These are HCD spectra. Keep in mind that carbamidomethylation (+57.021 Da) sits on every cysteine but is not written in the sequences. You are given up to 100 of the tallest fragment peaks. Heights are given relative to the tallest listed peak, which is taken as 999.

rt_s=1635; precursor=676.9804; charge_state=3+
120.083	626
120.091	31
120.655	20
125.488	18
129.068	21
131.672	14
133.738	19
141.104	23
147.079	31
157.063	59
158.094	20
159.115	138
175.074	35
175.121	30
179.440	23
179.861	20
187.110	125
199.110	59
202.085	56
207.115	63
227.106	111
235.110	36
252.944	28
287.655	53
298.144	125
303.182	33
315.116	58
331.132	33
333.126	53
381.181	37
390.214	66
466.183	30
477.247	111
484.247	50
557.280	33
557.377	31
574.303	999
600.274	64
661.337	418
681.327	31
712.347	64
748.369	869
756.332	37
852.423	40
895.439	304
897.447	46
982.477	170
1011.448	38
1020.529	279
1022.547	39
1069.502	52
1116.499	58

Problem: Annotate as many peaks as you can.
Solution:
| m/z | ion |
|---|---|
| 175.121 | y1 +R |
| 303.182 | y3 +AG |
| 390.214 | y4 +S |
| 477.247 | y5 +S |
| 574.303 | y6 +P |
| 287.655 | y6++ |
| 661.337 | y7 +S |
| 748.369 | y8 +S |
| 895.439 | y9 +F |
| 982.477 | y10 +S |
| 1069.502 | y11 +S |
| 187.110 | b2 +VS |
| 484.247 | b5 +PEA |
| 158.094 | y1-NH3 |
| 557.280 | y6-NH3 |
| 681.327 | b7-H2O |
| 1116.499 | b12-H2O |
| 159.115 | a2 |
| 129.068 | int(AG) |
| 147.079 | int(SS-CO) |
| 157.063 | int(SS-H2O) |
| 175.074 | int(SS) |
| 199.110 | int(PE-CO) |
| 202.085 | int(NS) |
| 207.115 | int(SF-CO) |
| 227.106 | int(PE) |
| 235.110 | int(SF) |
| 298.144 | int(PEA) |
| 600.274 | int(PEATNS) |
| 120.083 | imm(F) |

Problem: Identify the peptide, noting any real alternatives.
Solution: VSPEATNSSSSSFSSPSSAGR (confident)